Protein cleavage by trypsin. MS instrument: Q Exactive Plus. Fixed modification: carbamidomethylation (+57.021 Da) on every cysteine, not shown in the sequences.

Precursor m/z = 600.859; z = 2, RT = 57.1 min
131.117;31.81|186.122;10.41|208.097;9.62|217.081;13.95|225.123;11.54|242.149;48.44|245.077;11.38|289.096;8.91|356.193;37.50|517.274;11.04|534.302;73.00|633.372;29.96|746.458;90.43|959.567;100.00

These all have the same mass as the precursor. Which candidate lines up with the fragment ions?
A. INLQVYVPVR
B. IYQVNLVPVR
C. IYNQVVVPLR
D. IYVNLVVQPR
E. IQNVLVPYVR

Best fit: E
Count of matched b and y ions: 1 for A, 0 for B, 0 for C, 0 for D and 6 for E.

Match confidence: 99%
Ions assigned: y8 = 959.567, y6 = 746.458, y4 = 534.302, b2 = 242.149, b3 = 356.193, y5 = 633.372, b2-NH3 = 225.123, y4-NH3 = 517.274